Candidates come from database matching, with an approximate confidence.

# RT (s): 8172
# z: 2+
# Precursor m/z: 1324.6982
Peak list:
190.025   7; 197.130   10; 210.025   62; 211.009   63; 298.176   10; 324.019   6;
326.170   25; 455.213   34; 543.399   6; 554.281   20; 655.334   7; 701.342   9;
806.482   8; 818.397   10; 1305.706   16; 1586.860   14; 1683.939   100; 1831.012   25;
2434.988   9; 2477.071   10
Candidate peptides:
1. YTPVEEVFPPLAGATVVSGLSSSAAAK - 60%
Interpreted peaks: y(19) (1683.939) | int PVEE (455.213) | y(20) (1831.012) | int PVE (326.170) | int PVEEV (554.281) | y(15) (1305.706) | b(7) (818.397) | int TPV (298.176)

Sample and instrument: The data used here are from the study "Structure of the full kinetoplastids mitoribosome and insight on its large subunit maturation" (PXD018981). The study's record names Leishmania tarentolae and Trypanosoma cruzi cruzi. Cleavage enzyme: trypsin. Which instrument and fragmentation? Q Exactive and HCD.